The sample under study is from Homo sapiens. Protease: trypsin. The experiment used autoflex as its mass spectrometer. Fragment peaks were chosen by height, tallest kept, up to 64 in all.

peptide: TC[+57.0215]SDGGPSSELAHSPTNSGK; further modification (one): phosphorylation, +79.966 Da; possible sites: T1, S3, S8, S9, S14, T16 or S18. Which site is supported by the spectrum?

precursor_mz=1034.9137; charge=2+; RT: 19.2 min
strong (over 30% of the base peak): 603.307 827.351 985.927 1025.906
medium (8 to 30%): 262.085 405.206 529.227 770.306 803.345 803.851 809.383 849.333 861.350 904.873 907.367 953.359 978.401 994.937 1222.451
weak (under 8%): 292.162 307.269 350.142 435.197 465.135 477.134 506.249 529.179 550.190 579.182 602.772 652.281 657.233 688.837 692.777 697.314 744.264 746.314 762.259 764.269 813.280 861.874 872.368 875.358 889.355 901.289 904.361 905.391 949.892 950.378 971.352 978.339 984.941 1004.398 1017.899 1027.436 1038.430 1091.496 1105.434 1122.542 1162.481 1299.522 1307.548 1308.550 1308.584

site: S14 | peptide: TC[+57.0215]SDGGPSSELAHS[+79.9663]PTNSGK. Ion evidence (y5+ at 506.249 and y6+ at 603.307) fits S14, not T16. Checked against y4+ at 405.206, y5+ at 506.249 and y6+ at 603.307: S14 fits, no fit for S18. A fit to y7+ at 770.306, y8+ at 907.367 and y9+ at 978.401 is obtained with S14 and not with S9.

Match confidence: very high, 99%
Peak labels: [(985.927, "prec-H3PO4++"), (1025.906, "prec-H2O++"), (603.307, "y6+"), (978.401, "y9+"), (770.306, "y7+"), (803.851, "y16++ 13C"), (809.383, "y8-H3PO4+"), (803.345, "y16++"), (907.367, "y8+"), (405.206, "y4+"), (262.085, "b2+"), (953.359, "b19-NH3++"), (506.249, "y5+"), (657.233, "b7-H2O+"), (978.339, "b10+"), (1122.542, "y11-H3PO4+"), (744.264, "b8-H2O+"), (746.314, "y14++"), (762.259, "b8+"), (889.355, "y8-H2O+"), (904.361, "y18++"), (1299.522, "b13+"), (1308.550, "y12+ 13C"), (1091.496, "y10+"), (1162.481, "b12+"), (1307.548, "y12+")]